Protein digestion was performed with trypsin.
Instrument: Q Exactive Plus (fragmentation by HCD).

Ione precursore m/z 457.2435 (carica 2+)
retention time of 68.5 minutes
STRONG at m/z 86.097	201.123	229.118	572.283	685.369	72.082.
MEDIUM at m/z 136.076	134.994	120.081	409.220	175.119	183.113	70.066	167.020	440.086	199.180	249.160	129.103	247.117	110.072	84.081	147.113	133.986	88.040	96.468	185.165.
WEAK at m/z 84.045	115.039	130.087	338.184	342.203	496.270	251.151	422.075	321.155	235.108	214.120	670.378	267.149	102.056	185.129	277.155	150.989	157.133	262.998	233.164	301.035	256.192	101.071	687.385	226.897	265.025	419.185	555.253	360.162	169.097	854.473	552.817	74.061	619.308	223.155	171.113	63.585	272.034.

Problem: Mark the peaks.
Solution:
  175.119 y1 +R
  338.184 y2 +Y
  409.220 y3 +A
  572.283 y4 +Y
  685.369 y5 +L
  229.118 b2 +DL
  342.203 b3 +L
  321.155 y2-NH3
  555.253 y4-NH3
  88.040 a1
  201.123 a2
  235.108 int. YA
  249.160 int. LY-CO
  277.155 int. LY
  86.097 immonium L/I
  136.076 immonium Y

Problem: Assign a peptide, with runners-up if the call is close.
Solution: DLLYAYR, probability 98%

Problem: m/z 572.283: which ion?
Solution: The ion observed at m/z 572.283 is y4. It represents the last 4 residues (YAYR), charge 1+.

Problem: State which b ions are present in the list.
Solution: b2 and b3.

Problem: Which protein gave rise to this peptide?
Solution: Uncharacterized protein (WBGene00101336, A0A8R1YDG6, Pristionchus pacificus), residues 267 to 273.